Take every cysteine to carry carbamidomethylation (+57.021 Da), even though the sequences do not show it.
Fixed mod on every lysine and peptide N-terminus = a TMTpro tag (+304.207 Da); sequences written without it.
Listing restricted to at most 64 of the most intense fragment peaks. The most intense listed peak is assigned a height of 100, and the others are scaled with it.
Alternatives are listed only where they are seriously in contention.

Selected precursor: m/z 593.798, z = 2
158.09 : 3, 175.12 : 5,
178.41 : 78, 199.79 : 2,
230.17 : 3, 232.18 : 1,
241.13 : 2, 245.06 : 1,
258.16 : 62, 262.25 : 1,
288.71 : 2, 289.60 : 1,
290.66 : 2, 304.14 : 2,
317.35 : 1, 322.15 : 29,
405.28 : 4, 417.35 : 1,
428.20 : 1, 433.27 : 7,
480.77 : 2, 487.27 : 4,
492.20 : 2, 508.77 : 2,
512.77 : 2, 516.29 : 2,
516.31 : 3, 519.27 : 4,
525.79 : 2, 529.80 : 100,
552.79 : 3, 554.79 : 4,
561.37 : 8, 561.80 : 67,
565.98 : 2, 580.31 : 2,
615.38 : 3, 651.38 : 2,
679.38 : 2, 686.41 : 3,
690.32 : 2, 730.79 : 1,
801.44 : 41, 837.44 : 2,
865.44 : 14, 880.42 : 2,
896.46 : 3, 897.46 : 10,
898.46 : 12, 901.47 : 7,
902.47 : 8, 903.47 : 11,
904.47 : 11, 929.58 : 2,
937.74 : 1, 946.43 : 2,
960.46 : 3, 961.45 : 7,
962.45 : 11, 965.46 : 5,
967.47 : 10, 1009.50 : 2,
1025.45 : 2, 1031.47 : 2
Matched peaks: y(1)+ = 175.12, y(2)+ = 322.15, y(5)++ = 304.14, b(1)+ = 433.27, b(2)+ = 580.31, b(3)+ = 679.38, b(5)+ = 865.44, y(1)-NH3+ = 158.09, y(2)-CH4SO+ = 258.16, y(6)-CH4SO+ = 690.32, b(2)-CH4SO+ = 516.31, b(3)-CH4SO+ = 615.38, b(4)-CH4SO+ = 686.41, b(5)-CH4SO+ = 801.44, a(1)+ = 405.28, a(3)+ = 651.38, a(5)+ = 837.44, precursor-CH4SO++ = 561.80
Assignment: QM(ox)VADM(ox)R
Chance of being right: 90%
PTMs: oxidation on M2 and oxidation on M6
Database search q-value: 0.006
Protein: Histone-lysine N-methyltransferase SETD1A (SETD1A, O15047)
Organism: Homo sapiens

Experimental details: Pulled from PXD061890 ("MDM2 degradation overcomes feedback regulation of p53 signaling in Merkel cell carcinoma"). Organism(s): Homo sapiens. The digest was prepared with trypsin. Fragmentation by HCD; spectra measured on Orbitrap Fusion Lumos.